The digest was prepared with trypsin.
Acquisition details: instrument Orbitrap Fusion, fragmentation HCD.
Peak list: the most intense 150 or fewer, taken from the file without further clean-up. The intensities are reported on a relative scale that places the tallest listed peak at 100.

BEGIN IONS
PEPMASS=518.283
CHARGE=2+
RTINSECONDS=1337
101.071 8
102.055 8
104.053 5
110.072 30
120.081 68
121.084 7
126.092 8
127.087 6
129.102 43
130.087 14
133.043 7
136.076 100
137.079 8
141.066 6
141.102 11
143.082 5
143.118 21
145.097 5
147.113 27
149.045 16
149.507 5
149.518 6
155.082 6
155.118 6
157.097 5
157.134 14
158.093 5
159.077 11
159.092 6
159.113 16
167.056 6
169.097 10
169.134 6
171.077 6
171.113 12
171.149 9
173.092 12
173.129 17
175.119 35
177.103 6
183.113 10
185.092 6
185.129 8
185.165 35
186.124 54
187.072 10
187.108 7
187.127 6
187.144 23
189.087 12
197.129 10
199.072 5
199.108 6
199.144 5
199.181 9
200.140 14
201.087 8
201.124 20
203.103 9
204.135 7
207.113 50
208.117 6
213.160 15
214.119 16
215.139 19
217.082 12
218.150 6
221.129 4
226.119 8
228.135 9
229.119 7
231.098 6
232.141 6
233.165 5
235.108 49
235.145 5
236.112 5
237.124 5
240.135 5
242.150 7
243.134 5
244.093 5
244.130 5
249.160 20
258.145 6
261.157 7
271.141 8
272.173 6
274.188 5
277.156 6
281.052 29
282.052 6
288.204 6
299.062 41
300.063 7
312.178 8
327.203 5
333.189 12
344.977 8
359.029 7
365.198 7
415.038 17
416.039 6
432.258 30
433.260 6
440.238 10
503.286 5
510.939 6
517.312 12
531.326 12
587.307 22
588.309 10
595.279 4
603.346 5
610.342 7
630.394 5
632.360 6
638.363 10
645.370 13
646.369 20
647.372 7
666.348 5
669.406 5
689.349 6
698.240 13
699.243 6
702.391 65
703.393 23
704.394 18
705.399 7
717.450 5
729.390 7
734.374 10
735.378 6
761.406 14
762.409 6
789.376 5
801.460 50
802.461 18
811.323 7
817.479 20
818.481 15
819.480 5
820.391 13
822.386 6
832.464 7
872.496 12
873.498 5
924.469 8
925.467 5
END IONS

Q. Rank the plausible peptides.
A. YAVGNVVTGR (confidence 99%)

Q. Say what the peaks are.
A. 136.076: immonium Y | 137.079: immonium Y isotope | 158.093: y1-17 | 175.119: y1 | 207.113: a2 | 208.117: a2 isotope | 228.135: AVG internal | 232.141: y2 | 235.108: b2 | 236.112: b2 isotope | 240.135: VTG-18 internal | 258.145: VTG internal | 271.141: VGN internal | 333.189: y3 | 432.258: y4 | 433.260: y4 isotope | 531.326: y5 | 645.370: y6 | 702.391: y7 | 703.393: y7 isotope | 704.394: y7 2nd isotope | 705.399: y7 3rd isotope | 801.460: y8 | 802.461: y8 isotope | 872.496: y9 | 873.498: y9 isotope

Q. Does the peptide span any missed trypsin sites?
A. It has none.